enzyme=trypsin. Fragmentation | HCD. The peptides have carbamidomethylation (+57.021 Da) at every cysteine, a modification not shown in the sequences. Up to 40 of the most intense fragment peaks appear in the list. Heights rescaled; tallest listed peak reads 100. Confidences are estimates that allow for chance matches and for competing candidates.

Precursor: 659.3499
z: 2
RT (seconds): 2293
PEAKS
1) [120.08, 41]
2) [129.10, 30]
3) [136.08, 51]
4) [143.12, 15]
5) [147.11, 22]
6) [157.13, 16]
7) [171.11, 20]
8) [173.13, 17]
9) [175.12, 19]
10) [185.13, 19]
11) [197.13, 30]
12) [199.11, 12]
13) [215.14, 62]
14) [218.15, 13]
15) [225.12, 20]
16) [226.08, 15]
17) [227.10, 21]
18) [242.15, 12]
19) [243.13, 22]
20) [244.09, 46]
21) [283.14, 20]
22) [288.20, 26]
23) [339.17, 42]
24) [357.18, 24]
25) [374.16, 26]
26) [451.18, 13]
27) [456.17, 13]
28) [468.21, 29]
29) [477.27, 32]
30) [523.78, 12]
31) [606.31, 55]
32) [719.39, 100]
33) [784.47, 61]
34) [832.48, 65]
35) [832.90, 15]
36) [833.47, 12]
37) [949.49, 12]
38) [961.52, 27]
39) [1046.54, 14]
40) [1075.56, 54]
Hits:
1. ELNELLESSGVK - 99%
Modified residues: none
Chemical formula: C56H96N14O22
Theoretical neutral mass: 1316.6824 Da
Matched intensity: 56%
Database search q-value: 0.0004
Order not shown by the fragments: E1-L2, S8-V11
Annotation:
147.11  y1
477.27  y5
606.31  y6
719.39  y7
832.48  y8
961.52  y9
1075.56  y10
243.13  b2
357.18  b3
129.10  y1-18
225.12  b2-18
339.17  b3-18
468.21  b4-18
215.14  a2
226.08  internal NE-18
244.09  internal NE